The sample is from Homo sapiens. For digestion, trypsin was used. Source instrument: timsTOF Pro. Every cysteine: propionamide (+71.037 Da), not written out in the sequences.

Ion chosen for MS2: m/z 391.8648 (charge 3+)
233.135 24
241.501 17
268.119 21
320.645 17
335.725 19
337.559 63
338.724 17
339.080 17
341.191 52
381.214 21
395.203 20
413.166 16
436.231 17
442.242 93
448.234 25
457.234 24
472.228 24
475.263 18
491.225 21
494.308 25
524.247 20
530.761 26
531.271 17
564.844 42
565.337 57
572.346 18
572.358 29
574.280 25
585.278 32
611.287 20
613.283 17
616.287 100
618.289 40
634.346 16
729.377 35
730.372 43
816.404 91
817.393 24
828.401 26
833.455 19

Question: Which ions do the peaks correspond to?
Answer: a2 at 233.14, y3 at 341.19, b4-64 at 381.21, y4 at 442.24, y8-18(2+) at 448.23, y8(2+) at 457.23, y5 at 616.29, y6 at 729.38, y7 at 816.40

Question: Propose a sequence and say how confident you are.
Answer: M[Oxidation]IPSLCTHGK, probability 99%

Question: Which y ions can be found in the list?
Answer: y3, y4, y5, y6, y7 and y8.